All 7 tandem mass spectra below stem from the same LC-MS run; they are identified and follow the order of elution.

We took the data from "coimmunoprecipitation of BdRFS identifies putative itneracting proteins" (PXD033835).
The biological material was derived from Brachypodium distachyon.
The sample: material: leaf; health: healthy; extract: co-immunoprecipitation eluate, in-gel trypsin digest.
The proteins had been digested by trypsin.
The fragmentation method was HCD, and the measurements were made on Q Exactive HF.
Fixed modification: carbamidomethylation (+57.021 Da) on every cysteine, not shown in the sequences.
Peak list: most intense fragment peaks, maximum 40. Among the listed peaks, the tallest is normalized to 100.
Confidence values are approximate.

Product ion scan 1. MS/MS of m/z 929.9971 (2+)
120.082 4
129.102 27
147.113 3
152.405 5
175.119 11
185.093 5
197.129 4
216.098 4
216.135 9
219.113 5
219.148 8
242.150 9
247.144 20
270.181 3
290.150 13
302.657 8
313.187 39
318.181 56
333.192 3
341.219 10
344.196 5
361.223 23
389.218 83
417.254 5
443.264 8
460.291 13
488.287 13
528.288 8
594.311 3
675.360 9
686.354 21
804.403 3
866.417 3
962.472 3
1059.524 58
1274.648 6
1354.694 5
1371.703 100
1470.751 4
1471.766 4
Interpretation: VFAAVPSKPSAEFPNAAR (confidence 99%)
Source protein: Translation elongation factor EF1B beta/delta subunit guanine nucleotide exchange domain-containing protein (LOC100821681, I1GRG5)
Precursor neutral mass: 1857.980 Da
Ion assignments: 175.119 y1, 528.288 y5, 675.360 y6, 804.403 y7, 962.472 y9, 1059.524 y10, 594.311 y11^2, 1274.648 y12, 1371.703 y13, 686.354 y13^2, 247.144 b2, 318.181 b3, 389.218 b4, 488.287 b5, 219.148 a2, 361.223 a4, 460.291 a5, 185.093 PS internal, 197.129 VP internal, 216.135 SK internal, 219.113 FA internal, 242.150 AAV internal, 290.150 FAA internal, 313.187 PSK internal, 120.082 imm F

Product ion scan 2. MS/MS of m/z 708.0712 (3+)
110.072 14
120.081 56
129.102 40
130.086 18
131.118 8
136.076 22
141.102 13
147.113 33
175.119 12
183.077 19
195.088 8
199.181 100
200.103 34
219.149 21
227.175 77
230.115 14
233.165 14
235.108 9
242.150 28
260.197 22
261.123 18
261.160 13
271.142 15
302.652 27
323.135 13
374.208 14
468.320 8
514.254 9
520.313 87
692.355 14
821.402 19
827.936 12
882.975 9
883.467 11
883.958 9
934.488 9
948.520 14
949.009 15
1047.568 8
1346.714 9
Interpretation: LLLQVAGHKDLLEGDPYLK (confidence 99%)
Source protein: phosphoenolpyruvate carboxylase (LOC100845336, I1IPB7)
Precursor neutral mass: 2121.192 Da
Ion assignments: 147.113 y1, 260.197 y2, 520.313 y4, 692.355 y6, 821.402 y7, 934.488 y8, 1047.568 y9, 827.936 y15^2, 948.520 y17^2, 227.175 b2, 468.320 b4, 129.102 y1-H2O, 130.086 y1-NH3, 882.975 y16-H2O^2, 883.467 y16-NH3^2, 199.181 a2, 195.088 GH internal, 242.150 LQ internal, 261.123 PY internal, 374.208 PYL internal, 110.072 imm H, 136.076 imm Y

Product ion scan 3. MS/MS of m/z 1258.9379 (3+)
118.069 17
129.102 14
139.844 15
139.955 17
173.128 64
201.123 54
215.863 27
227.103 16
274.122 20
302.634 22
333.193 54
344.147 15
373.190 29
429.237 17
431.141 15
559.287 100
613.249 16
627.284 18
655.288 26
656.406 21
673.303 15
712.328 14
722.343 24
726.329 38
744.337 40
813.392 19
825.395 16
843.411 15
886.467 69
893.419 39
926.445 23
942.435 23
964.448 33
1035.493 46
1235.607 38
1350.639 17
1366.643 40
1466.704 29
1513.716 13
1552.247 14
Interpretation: SLLDDEAVTVGGTNHSHATKDLYDSIAAGNYPEWK (confidence 90%)
Source protein: Catalase (LOC100826491, I1HA44)
Precursor neutral mass: 3773.792 Da
Ion assignments: 333.193 y2, 559.287 y4, 722.343 y5, 893.419 y7, 964.448 y8, 1035.493 y9, 1235.607 y11, 1350.639 y12, 1513.716 y13, 1366.643 y25^2, 1466.704 y27^2, 201.123 b2, 429.237 b4, 673.303 b6, 744.337 b7, 843.411 b8, 129.102 y1-H2O, 655.288 b6-H2O, 726.329 b7-H2O, 825.395 b8-H2O, 926.445 b9-H2O, 173.128 a2, 227.103 PE internal, 344.147 LDD internal, 431.141 DDEA internal

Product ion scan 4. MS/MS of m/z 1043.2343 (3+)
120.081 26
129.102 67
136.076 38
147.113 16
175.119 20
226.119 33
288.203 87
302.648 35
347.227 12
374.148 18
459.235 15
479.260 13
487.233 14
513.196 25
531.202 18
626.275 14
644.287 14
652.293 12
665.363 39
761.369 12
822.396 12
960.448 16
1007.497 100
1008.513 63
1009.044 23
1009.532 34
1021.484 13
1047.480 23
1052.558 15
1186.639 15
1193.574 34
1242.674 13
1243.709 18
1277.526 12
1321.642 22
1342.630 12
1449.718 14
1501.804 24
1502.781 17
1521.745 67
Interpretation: ESAQDILNLKPLIDKKQWPYVMNDLR (confidence 90%)
Source protein: Uncharacterized protein (BRADI_1g25430v3, A0A2K2DL14)
Precursor neutral mass: 3126.681 Da
Ion assignments: 175.119 y1, 288.203 y2, 1007.497 y8, 1193.574 y9, 1321.642 y10, 1449.718 y11, 1242.674 y20^2, 531.202 b5, 644.287 b6, 513.196 b5-H2O, 626.275 b6-H2O, 1052.558 b18-NH3^2, 136.076 imm Y

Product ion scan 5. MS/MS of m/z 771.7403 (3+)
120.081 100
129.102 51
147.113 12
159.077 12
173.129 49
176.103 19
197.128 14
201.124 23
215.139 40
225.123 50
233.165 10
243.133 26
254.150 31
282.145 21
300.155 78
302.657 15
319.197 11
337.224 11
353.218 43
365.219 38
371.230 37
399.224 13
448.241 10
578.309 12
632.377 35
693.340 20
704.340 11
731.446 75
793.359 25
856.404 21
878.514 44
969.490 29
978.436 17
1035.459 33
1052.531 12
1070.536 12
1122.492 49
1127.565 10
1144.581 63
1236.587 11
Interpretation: TVPPAVPGIVFLSGGQSEEEATK (confidence 90%)
Source protein: Fructose-bisphosphate aldolase (LOC100832935, I1GXE4)
Precursor neutral mass: 2312.199 Da
Ion assignments: 147.113 y1, 319.197 y3, 448.241 y4, 793.359 y7, 978.436 y9, 1035.459 y10, 1122.492 y11, 201.124 b2, 129.102 y1-H2O, 173.129 a2, 254.150 VPG internal, 365.219 VPPA internal, 120.081 imm F

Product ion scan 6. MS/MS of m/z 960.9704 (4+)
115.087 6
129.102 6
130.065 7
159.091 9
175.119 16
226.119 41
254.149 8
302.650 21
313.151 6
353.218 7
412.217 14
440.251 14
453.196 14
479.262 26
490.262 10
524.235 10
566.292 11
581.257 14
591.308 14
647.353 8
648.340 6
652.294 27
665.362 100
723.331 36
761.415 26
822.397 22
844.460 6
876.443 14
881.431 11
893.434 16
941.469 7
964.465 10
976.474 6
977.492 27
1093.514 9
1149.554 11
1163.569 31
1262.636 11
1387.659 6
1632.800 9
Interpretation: VSPQPGVPPEEAGAAVAAESSTGTWTTVWTDGLTSLDR (confidence 90%)
Precursor neutral mass: 3839.852 Da
Ion assignments: 175.119 y1, 490.262 y4, 591.308 y5, 761.415 y7, 876.443 y8, 977.492 y9, 1163.569 y10, 1262.636 y11, 412.217 b4, 566.292 b6, 665.362 b7, 1632.800 y14-H2O, 647.353 b7-H2O, 648.340 b7-NH3, 226.119 PQ internal, 254.149 PGV internal, 313.151 SPQ internal, 453.196 PPEE internal, 479.262 PQPGV internal, 524.235 PPEEA internal, 581.257 PPEEAG internal, 159.091 imm W

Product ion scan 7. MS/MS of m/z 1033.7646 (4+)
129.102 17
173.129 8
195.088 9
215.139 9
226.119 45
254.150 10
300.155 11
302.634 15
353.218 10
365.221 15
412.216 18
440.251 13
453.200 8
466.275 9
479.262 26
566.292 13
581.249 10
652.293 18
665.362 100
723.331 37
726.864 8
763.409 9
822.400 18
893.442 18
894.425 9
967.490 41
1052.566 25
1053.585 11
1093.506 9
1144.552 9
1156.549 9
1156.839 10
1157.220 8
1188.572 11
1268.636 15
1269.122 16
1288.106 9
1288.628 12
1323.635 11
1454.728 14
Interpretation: VSPQPGVPPEEAGAAVAAESSTGTWTTVWTDGLTSLDRYK (confidence 90%)
Precursor neutral mass: 4131.029 Da
Ion assignments: 466.275 y3, 1052.566 y9, 1268.636 y11, 1454.728 y12, 1144.552 y20^2, 1288.106 y23^2, 1323.635 y24^2, 1156.549 y33^3, 412.216 b4, 566.292 b6, 665.362 b7, 1188.572 b12, 129.102 y1-H2O, 763.409 y6-H2O, 254.150 PGV internal, 581.249 PPEEAG internal